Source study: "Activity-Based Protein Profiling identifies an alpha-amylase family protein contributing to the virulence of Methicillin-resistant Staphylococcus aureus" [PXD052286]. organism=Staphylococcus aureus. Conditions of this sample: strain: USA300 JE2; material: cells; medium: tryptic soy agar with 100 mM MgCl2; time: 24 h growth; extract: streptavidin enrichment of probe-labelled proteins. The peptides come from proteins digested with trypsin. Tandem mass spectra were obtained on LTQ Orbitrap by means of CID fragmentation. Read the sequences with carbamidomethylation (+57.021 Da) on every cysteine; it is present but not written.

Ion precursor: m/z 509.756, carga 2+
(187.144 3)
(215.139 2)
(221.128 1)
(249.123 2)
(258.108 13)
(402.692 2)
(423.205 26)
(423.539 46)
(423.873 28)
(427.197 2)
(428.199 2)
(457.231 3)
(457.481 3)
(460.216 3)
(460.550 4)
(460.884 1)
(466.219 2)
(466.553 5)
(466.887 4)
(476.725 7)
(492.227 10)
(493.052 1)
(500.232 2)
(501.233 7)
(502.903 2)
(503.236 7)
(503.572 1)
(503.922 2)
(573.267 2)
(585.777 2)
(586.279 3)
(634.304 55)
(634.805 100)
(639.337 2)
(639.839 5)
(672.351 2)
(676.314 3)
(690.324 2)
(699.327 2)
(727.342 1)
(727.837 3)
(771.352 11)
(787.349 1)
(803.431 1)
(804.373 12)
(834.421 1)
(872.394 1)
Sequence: TLQDGDEIK
Confidence in the match: probable, 90%
Elemental formula: C42H71N11O18 | Cleavages seen: 3 of 8 | Precursor neutral mass: 1017.497 Da
Assigned peaks:
(187.144 3) "a2"
(215.139 2) "b2"
(221.128 1) "?"
(249.123 2) "?"
(258.108 13) "?"
(402.692 2) "y7++"
(423.205 26) "?"
(423.539 46) "?"
(423.873 28) "?"
(427.197 2) "?"
(428.199 2) "?"
(457.231 3) "?"
(457.481 3) "?"
(460.216 3) "?"
(460.550 4) "?"
(460.884 1) "?"
(466.219 2) "?"
(466.553 5) "?"
(466.887 4) "?"
(476.725 7) "?"
(492.227 10) "?"
(493.052 1) "?"
(500.232 2) "?"
(501.233 7) "?"
(502.903 2) "?"
(503.236 7) "?"
(503.572 1) "?"
(503.922 2) "?"
(573.267 2) "?"
(585.777 2) "?"
(586.279 3) "?"
(634.304 55) "?"
(634.805 100) "?"
(639.337 2) "?"
(639.839 5) "?"
(672.351 2) "?"
(676.314 3) "y6"
(690.324 2) "?"
(699.327 2) "?"
(727.342 1) "?"
(727.837 3) "?"
(771.352 11) "?"
(787.349 1) "y7-NH3"
(803.431 1) "?"
(804.373 12) "y7"
(834.421 1) "?"
(872.394 1) "b8"